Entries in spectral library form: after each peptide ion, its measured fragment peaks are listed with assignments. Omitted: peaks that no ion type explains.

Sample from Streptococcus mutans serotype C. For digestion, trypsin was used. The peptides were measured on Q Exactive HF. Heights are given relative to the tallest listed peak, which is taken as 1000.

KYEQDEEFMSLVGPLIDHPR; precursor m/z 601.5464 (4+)
173.129 / 521 (int SL-CO)
175.119 / 167 (y1+)
201.123 / 367 (int SL)
245.077 / 134 (int DE)
272.172 / 394 (y2+)
409.230 / 642 (y3+)
424.245 / 440 (y7++)
452.754 / 479 (y8++)
502.292 / 164 (y9++)
524.258 / 366 (y4+)
637.341 / 381 (y5+)
750.426 / 130 (y6+)
847.475 / 380 (y7+)
904.501 / 1000 (y8+)
922.368 / 536 (b7+)
1003.566 / 145 (y9+)
1069.439 / 207 (b8+)
Match confidence: near certain, 99%

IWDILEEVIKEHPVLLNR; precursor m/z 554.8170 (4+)
159.092 / 428 (imm. W)
169.133 / 126 (int PV-CO)
175.119 / 82 (y1+)
197.128 / 77 (int PV)
199.180 / 74 (int IL-CO)
201.123 / 708 (int DI-CO)
215.139 / 97 (int LE-CO)
227.174 / 46 (int IL)
229.118 / 360 (int DI)
242.187 / 67 (int IK)
243.134 / 171 (int LE)
259.092 / 104 (int EE)
267.107 / 46 (int EH)
272.137 / 40 (y2-NH3+)
272.175 / 300 (a2+)
289.162 / 56 (y2+)
300.171 / 127 (b2+)
302.113 / 322 (int WD)
340.151 / 52 (int EEV-H2O)
342.202 / 91 (int DIL)
356.229 / 191 (y6++)
358.160 / 122 (int EEV)
372.176 / 138 (int LEE)
395.203 / 56 (int KEH)
402.245 / 109 (y3+)
415.197 / 219 (b3+)
424.758 / 60 (y7++)
471.245 / 145 (int DILE)
508.290 / 47 (int IKEH)
515.331 / 401 (y4+)
563.661 / 47 (y14+++)
609.869 / 210 (y10++)
614.399 / 148 (y5+)
659.403 / 117 (y11++)
694.422 / 49 (y6-NH3+)
711.451 / 1000 (y6+)
714.918 / 71 (y12-H2O++)
723.925 / 250 (y12++)
779.440 / 115 (y13-H2O++)
788.446 / 369 (y13++)
844.987 / 341 (y14++)
848.510 / 496 (y7+)
901.531 / 69 (y15++)
950.532 / 57 (y16-NH3++)
959.042 / 71 (y16++)
959.545 / 91 (y8-H2O+)
977.551 / 425 (y8+)
1105.646 / 281 (y9+)
1218.731 / 146 (y10+)
Match confidence: near certain, 99%

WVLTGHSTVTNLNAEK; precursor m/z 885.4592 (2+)
129.101 / 118 (y1-H2O+)
130.086 / 124 (y1-NH3+)
147.113 / 192 (y1+)
159.092 / 155 (imm. W)
186.087 / 136 (int NA)
195.089 / 98 (int GH)
258.161 / 1000 (a2+)
286.155 / 589 (b2+)
347.192 / 184 (y3+)
399.241 / 117 (b3+)
461.232 / 192 (y4+)
688.359 / 105 (y6+)
789.399 / 333 (y7+)
876.952 / 110 (prec-NH3++)
989.525 / 166 (y9+)
1076.553 / 480 (y10+)
1213.624 / 117 (y11+)
1270.632 / 511 (y12+)
1309.679 / 123 (b12+)
1371.693 / 191 (y13+)
1484.762 / 139 (y14+)
Match confidence: near certain, 99%